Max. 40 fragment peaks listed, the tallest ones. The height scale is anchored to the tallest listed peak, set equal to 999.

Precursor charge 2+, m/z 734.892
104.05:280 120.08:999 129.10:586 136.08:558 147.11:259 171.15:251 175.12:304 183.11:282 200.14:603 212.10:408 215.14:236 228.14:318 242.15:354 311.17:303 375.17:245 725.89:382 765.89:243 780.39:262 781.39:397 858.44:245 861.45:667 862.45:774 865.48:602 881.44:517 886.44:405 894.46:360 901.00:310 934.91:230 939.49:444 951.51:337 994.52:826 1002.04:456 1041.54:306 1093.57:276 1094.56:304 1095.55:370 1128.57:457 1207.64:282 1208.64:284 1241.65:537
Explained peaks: 147.11 is y1 +K, 781.39 is y6, 894.46 is y7 +L, 1041.54 is y8 +F, 1128.57 is y9 +S, 1241.65 is y10 +L, 228.14 is b2 +QV, 1095.55 is b9, 129.10 is y1-18, 200.14 is a2, 725.89 is parent-18^2+, 120.08 is F immonium, 136.08 is Y immonium
Best match: QVLSFLEDYQVK
Confidence: firm
Molecular formula: C68H105N15O21; Calculated monoisotopic mass: 1467.7609 Da; Measured neutral mass: 1467.769 Da

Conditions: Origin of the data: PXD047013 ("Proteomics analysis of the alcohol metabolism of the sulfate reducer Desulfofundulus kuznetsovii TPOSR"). Organism(s): Desulfofundulus sp. TPOSR. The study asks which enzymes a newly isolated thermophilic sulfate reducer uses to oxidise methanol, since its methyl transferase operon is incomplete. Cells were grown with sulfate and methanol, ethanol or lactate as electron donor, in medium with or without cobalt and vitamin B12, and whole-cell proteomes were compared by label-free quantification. Sample conditions: strain: TPOSR (DSM 110707); genome: GCF_011393055.1; material: cells; treatment: lactate (20 mM) as electron donor; time: mid-exponential phase. Digestion: trypsin. Peptides were fragmented with HCD and the spectra were recorded on Orbitrap Exploris 480.